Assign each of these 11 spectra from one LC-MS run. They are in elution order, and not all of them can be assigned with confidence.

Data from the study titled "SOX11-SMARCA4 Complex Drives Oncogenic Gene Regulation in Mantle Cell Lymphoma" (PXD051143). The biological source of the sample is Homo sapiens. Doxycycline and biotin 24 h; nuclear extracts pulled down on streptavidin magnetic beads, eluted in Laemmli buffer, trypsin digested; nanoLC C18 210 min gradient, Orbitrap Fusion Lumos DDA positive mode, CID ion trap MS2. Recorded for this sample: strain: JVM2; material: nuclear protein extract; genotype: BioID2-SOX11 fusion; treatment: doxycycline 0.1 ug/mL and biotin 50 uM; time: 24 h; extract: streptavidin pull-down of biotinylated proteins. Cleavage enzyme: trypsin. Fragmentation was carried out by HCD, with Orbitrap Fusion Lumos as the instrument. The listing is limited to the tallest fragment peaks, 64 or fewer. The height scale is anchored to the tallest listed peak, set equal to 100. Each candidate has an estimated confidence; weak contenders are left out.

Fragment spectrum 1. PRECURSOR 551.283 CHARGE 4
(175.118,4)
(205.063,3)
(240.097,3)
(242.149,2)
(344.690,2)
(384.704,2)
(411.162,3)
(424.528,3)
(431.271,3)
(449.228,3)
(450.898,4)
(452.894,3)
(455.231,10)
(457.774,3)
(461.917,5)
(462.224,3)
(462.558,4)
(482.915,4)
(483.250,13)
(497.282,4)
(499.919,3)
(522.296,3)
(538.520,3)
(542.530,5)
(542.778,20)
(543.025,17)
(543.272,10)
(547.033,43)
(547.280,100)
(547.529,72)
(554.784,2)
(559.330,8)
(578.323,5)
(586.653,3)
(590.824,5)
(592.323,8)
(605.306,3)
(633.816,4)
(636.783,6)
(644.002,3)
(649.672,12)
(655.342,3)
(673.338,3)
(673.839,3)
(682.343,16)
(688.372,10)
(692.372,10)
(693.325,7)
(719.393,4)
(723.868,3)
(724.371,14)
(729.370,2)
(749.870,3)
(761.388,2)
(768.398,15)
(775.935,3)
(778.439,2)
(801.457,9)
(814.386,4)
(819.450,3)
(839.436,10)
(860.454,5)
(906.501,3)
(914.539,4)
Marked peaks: 175.118: y(1)+ +R | 578.323: y(5)+ | 778.439: y(7)+ +TV | 906.501: y(9)+ +GA | 554.784: y(11)++ +SN(+0.98) | 605.306: y(12)++ +T | 633.816: y(13)++ +G | 682.343: y(14)++ +P | 455.231: y(14)+++ | 497.282: b(5)+ | 768.398: b(8)+ +VGD | 384.704: b(8)++ | 839.436: b(9)+ +A | 673.338: y(14)-H2O++ | 673.839: y(14)-H2O++ iso1
Interpretation: RPVSGVGDAPGTSN(+0.98)GATVSSTKR
Chance of being right: 85%

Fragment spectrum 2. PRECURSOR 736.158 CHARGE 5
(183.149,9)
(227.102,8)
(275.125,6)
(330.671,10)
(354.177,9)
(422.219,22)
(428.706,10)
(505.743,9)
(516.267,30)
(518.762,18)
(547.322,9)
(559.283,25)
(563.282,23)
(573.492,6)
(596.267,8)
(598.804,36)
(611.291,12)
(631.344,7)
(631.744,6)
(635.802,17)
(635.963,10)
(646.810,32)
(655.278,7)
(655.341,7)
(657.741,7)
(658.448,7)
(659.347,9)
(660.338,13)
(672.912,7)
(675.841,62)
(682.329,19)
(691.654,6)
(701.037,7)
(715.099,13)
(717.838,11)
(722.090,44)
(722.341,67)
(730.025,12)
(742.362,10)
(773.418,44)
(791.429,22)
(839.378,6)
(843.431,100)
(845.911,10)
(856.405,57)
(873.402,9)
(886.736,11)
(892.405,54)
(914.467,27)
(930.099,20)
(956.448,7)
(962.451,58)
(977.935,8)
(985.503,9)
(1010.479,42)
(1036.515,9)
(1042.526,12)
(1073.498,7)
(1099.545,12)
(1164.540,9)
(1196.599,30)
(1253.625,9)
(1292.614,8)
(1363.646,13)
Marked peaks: 559.283: y(5)+ | 1036.515: y(9)+ | 518.762: y(9)++ | 1073.498: y(19)++ | 873.402: y(23)+++ | 892.405: y(24)+++ +G | 930.099: y(25)+++ +L | 962.451: y(26)+++ +P | 227.102: b(2)+ +EP | 791.429: b(7)+ | 563.282: b(5)-H2O+ | 660.338: b(6)-H2O+ | 330.671: b(6)-H2O++ | 773.418: b(7)-H2O+
Interpretation: EPKPEPLPLGSQQEHEQSGQNTVEPHKDPDATR via the M+1 peak
Chance of being right: 90%

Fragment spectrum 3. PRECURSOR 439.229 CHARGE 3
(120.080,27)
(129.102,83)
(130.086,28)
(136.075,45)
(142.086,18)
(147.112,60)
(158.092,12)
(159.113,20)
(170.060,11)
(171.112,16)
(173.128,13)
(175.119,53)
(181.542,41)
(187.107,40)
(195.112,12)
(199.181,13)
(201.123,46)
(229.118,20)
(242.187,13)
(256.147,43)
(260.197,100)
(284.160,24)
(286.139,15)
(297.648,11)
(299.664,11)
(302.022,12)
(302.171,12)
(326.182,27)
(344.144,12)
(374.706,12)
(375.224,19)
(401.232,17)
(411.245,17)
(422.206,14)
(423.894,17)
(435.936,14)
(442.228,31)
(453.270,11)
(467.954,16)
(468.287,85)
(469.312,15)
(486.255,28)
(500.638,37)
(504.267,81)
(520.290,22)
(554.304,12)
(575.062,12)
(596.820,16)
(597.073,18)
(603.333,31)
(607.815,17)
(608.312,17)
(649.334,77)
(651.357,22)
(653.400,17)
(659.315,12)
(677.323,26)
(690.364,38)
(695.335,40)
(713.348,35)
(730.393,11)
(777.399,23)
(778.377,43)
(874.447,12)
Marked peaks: 147.112: y(1)+ +K | 260.197: y(2)+ +I | 375.224: y(3)+ +D | 504.267: y(4)+ +E | 603.333: y(5)+ +V | 302.171: y(5)++ | 690.364: y(6)+ +S | 777.399: y(7)+ +S | 874.447: y(8)+ +P | 607.815: y(11)++ +PK(+58.01)G | 442.228: b(4)+ | 713.348: b(7)+ +PSS | 129.102: y(1)-H2O+ | 130.086: y(1)-NH3+ | 242.187: y(2)-H2O+ | 486.255: y(4)-H2O+ | 695.335: b(7)-H2O+ | 171.112: a(2)+ | 344.144: int(VED) | 608.312: y(11)++ iso1
Interpretation: TPK(+58.01)GPSSVEDIK
Chance of being right: 70%

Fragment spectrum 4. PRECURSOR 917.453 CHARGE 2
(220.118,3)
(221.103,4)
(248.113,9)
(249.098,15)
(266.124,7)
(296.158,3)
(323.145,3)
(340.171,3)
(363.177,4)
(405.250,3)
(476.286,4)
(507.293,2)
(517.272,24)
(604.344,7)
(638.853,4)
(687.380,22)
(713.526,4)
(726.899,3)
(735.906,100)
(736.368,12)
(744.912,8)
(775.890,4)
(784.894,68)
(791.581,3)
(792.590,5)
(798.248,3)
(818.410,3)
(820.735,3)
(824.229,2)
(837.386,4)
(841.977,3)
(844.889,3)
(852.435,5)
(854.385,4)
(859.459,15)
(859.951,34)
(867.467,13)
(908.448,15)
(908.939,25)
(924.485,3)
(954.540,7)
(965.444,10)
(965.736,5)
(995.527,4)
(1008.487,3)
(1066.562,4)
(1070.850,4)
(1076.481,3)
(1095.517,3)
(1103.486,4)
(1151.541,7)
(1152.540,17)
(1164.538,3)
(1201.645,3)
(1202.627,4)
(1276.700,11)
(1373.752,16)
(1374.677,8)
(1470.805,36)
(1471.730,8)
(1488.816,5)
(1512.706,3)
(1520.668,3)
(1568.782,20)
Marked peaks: 517.272: y(5)+ | 965.444: y(9)+ | 1164.538: y(11)+ +AQ | 1374.677: y(13)+ +PL | 1471.730: y(14)+ +P | 736.368: y(14)++ | 1568.782: y(15)+ +P | 784.894: y(15)++ | 266.124: b(2)+ +QH | 363.177: b(3)+ +P | 867.467: y(9)-H3PO4+ | 995.527: y(10)-H3PO4+ | 1076.481: y(10)-NH3+ | 1066.562: y(11)-H3PO4+ | 1276.700: y(13)-H3PO4+ | 638.853: y(13)-H3PO4++ | 1373.752: y(14)-H3PO4+ | 687.380: y(14)-H3PO4++ | 1470.805: y(15)-H3PO4+ | 735.906: y(15)-H3PO4++ | 775.890: y(15)-H2O++ | 248.113: b(2)-H2O+ | 249.098: b(2)-NH3+ | 852.435: b(8)-NH3+ | 908.448: prec-H2O++ | 908.939: prec-NH3++ | 405.250: int(PPPL) | 476.286: int(PPPLA) | 507.293: int(PPLAQ) | 604.344: int(PPPLAQ)
Interpretation: QHPPPLAQPALS(+79.97)PASSR
Chance of being right: 80%

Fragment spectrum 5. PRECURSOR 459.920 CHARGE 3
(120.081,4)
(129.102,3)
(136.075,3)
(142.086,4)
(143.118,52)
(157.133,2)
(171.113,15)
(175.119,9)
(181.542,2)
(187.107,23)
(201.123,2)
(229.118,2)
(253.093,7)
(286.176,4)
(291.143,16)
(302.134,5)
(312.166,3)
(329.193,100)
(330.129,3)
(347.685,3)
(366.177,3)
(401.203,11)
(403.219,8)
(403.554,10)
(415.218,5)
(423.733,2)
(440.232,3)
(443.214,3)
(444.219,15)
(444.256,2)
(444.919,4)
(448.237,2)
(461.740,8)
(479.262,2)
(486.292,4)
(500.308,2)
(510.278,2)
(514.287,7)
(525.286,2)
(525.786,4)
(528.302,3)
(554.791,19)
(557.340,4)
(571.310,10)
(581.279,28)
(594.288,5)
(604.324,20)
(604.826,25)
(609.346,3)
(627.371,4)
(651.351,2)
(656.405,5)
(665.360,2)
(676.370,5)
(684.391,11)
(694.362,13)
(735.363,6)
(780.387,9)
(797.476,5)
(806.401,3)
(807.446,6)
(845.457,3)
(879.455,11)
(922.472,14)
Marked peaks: 175.119: y(1)+ +R | 329.193: y(3)+ +PG | 444.219: y(4)+ +D | 581.279: y(5)+ +H | 291.143: y(5)++ | 694.362: y(6)+ +I | 347.685: y(6)++ | 807.446: y(7)+ +I | 922.472: y(8)+ +D | 461.740: y(8)++ | 554.791: y(9)++ +K(+58.01) | 604.324: y(10)++ +V | 403.219: y(10)+++ | 171.113: b(2)+ +GI | 571.310: b(5)+ +VK(+58.01)D | 684.391: b(6)+ +I | 797.476: b(7)+ +I | 525.286: b(9)++ +HD | 312.166: y(3)-NH3+ | 143.118: a(2)+ | 201.123: int(DI-CO) | 229.118: int(DI) | 253.093: int(HD) | 286.176: int(VK(+58.01)) | 302.134: int(K(+58.01)D) | 366.177: int(IHD) | 401.203: int(VK(+58.01)D) | 415.218: int(K(+58.01)DI) | 479.262: int(DIIH) | 514.287: int(IVK(+58.01)D) | 528.302: int(K(+58.01)DII) | 403.554: y(10)+++ iso1 | 604.826: y(10)++ iso1
Interpretation: GIVK(+58.01)DIIHDPGR
Chance of being right: 75%

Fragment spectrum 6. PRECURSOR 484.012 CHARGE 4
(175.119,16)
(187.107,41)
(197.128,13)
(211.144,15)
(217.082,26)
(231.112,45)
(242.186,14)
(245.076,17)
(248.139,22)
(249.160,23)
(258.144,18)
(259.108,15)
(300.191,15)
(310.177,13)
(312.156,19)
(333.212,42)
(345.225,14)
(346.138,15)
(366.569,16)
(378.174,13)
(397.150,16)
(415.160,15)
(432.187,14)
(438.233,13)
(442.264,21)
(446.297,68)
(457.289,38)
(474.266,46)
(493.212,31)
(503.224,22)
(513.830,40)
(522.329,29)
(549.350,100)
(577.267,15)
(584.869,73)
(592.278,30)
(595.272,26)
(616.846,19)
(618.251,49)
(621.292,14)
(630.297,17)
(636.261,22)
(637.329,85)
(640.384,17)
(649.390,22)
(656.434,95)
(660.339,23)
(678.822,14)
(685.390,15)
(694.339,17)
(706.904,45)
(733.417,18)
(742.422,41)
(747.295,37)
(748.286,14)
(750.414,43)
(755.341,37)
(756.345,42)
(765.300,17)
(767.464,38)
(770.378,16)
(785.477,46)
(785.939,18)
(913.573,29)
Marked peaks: 333.212: y(2)+ +K(+58.01)K | 446.297: y(3)+ +I | 656.434: y(5)+ +PI | 785.477: y(6)+ +E | 913.573: y(7)+ +K | 457.289: y(7)++ | 513.830: y(8)++ +L | 549.350: y(9)++ +A | 366.569: y(9)+++ | 584.869: y(10)++ +A | 649.390: y(11)++ +E | 706.904: y(12)++ +D | 742.422: y(13)++ +A | 785.939: y(14)++ +S | 636.261: b(6)+ | 765.300: b(7)+ +E | 767.464: y(6)-H2O+ | 640.384: y(11)-H2O++ | 733.417: y(13)-H2O++ | 259.108: b(2)-NH3+ | 346.138: b(3)-NH3+ | 432.187: b(4)-H2O+ | 503.224: b(5)-H2O+ | 618.251: b(6)-H2O+ | 747.295: b(7)-H2O+ | 630.297: b(12)-H2O++ | 678.822: b(13)-H2O++ | 248.139: a(2)+ | 211.144: int(PI) | 217.082: int(DE-CO) | 242.186: int(LK) | 245.076: int(DE) | 258.144: int(KE) | 300.191: int(IK(+58.01)) | 442.264: int(ALKE)
Interpretation: QFSSADEAALKEPIIK(+58.01)K
Chance of being right: 55%
Other contenders: QFSSADEAALKEPIIKK(+58.01) [20%]

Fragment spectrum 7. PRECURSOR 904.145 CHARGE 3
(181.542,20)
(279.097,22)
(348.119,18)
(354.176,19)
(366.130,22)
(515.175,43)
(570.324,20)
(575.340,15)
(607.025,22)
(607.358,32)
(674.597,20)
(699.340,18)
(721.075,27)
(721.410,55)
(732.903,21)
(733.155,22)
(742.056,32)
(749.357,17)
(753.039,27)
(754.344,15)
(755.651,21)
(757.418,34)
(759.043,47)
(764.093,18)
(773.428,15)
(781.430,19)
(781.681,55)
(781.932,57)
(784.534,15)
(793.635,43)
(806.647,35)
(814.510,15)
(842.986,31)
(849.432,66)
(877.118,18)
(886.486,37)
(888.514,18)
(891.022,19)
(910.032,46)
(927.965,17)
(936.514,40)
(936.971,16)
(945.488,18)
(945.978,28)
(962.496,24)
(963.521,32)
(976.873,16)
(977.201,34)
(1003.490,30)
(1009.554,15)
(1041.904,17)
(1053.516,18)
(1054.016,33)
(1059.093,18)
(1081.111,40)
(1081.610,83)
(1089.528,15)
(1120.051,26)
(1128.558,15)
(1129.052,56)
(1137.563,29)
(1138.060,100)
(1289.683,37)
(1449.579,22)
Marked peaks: 570.324: y(6)+ | 963.521: y(11)+ | 773.428: b(7)+ | 849.432: y(10)-NH3+
Interpretation: HPIQPSLPGTTSGSLSSVPGAPAPPAASK via the M+1 peak
Chance of being right: 55%

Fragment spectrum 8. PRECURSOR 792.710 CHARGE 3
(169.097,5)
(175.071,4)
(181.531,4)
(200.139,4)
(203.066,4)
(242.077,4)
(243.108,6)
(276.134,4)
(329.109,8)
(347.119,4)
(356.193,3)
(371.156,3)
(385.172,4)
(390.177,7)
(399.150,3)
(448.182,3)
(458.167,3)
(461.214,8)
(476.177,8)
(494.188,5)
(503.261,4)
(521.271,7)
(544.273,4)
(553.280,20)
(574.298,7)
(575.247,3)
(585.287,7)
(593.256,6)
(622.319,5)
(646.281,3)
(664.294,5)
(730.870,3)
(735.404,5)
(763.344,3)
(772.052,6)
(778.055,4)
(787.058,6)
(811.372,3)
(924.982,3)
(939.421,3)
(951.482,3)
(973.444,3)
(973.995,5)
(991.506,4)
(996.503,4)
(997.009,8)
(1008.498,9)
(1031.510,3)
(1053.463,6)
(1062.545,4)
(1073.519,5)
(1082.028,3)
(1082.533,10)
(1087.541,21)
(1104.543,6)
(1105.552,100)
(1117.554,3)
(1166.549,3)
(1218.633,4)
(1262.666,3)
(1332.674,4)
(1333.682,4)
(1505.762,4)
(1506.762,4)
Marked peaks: 1087.541: y(20)++ | 203.066: b(2)+ +DS | 347.119: b(4)+ +GS | 494.188: b(5)+ +F | 593.256: b(6)+ +V | 664.294: b(7)+ +A | 939.421: b(9)+ +FQ | 1053.463: b(10)+ +N | 1166.549: b(11)+ +I | 200.139: y(2)-H2O+ | 521.271: y(5)-H2O+ | 242.077: b(3)-H2O+ | 329.109: b(4)-H2O+ | 476.177: b(5)-H2O+ | 575.247: b(6)-H2O+ | 646.281: b(7)-H2O+ | 175.071: a(2)+ | 356.193: int(QNI) | 371.156: int(PGSE) | 390.177: int(FQN) | 461.214: int(AFQN) | 503.261: int(FQNI)
Interpretation: DSGSFVAFQNIPGSELM(+57.02)SSFAK
Chance of being right: 35%

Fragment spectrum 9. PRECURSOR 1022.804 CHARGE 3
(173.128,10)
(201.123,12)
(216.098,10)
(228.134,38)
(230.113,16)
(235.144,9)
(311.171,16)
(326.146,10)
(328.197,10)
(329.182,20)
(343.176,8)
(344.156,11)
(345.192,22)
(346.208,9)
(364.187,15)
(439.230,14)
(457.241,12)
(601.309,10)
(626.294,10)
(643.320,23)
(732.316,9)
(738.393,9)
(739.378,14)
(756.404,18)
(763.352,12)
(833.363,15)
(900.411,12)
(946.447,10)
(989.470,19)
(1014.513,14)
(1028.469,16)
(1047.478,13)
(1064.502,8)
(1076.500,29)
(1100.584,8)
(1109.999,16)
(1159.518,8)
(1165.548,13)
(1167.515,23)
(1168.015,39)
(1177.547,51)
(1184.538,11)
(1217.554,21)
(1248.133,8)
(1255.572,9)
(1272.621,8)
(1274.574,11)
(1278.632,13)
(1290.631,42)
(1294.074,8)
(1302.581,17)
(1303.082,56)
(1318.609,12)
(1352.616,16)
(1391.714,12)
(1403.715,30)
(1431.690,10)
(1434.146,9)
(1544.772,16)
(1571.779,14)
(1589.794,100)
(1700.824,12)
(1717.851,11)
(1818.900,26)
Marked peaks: 763.352: y(7)+ | 900.411: y(8)+ +H | 1047.478: y(9)+ +F | 1184.538: y(10)+ +H | 1255.572: y(11)+ +A | 1028.469: y(19)++ | 1109.999: y(20)++ +Y | 1167.515: y(21)++ +D | 1302.581: y(24)++ +GNV | 201.123: b(2)+ +SI | 364.187: b(3)+ +Y | 1294.074: y(24)-NH3++ | 173.128: a(2)+ | 1168.015: y(21)++ iso1
Interpretation: SIYVGNVDYGATAEELEAHFHGC(+57.02)GSVNR(+14.02)
Chance of being right: 35%

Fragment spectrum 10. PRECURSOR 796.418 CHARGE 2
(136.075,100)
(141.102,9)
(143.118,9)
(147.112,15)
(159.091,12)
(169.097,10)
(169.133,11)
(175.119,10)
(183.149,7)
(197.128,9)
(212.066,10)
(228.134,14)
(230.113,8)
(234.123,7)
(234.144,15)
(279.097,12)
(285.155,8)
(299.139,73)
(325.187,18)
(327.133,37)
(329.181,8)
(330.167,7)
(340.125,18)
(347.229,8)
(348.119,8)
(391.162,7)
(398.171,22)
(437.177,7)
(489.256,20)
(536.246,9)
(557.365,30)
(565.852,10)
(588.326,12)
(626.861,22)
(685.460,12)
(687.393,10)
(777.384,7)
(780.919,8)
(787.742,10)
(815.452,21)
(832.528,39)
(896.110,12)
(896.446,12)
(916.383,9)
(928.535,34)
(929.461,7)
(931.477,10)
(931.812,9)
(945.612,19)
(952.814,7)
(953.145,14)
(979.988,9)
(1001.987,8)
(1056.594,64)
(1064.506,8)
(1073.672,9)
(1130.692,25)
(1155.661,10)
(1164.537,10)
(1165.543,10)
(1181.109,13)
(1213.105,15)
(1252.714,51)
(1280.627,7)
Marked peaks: 175.119: y(1)+ +R | 489.256: y(3)+ +WQ | 588.326: y(4)+ +V | 687.393: y(5)+ +V | 815.452: y(6)+ +Q | 928.535: y(7)+ +L | 1056.594: y(8)+ +Q | 1155.661: y(9)+ +V | 1252.714: y(10)+ +P | 626.861: y(10)++ | 212.066: b(3)+ +GN(-17.03)G | 340.125: b(4)+ +Q | 437.177: b(5)+ +P | 536.246: b(6)+ +V | 777.384: b(8)+ +QL | 325.187: int(QPV) | 159.091: immonium W
Interpretation: GN(-17.03)GQPVQLQVVWQR
Chance of being right: 65%
Other contenders: GNGQ(-17.03)PVQLQVVWQR [5%]

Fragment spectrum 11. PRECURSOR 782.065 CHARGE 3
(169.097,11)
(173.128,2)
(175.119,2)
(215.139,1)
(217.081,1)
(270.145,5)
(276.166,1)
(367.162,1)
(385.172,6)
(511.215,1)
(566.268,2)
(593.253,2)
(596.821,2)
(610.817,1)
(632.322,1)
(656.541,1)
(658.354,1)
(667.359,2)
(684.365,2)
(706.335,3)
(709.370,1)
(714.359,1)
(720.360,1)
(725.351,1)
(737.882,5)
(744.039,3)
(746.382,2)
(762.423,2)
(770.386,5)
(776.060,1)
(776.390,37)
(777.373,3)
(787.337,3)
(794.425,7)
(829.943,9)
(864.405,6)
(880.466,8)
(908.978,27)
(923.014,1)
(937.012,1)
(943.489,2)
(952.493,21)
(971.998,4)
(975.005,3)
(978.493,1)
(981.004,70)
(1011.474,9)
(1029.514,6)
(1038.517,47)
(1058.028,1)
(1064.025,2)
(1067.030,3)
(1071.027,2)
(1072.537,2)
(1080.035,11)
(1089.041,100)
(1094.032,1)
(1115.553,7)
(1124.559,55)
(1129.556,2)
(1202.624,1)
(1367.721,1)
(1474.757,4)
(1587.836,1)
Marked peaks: 175.119: y(1)+ +R | 276.166: y(2)+ +T | 593.253: y(5)+ +DSD | 706.335: y(6)+ +L | 777.373: y(7)+ +A | 864.405: y(8)+ +S | 1011.474: y(9)+ +F | 1124.559: y(10)+ +L | 610.817: b(11)++ | 667.359: b(12)++ +L | 1202.624: b(11)-H2O+ | 658.354: b(12)-H2O++ | 215.139: a(2)+ | 776.060: prec-H2O+++ | 776.390: prec-NH3+++
Interpretation: LEGKKS(+79.97)PLSSILFSALDSDTR
Chance of being right: 60%
Other contenders: LEGKKSPLS(+79.97)SILFSALDSDTR [10%]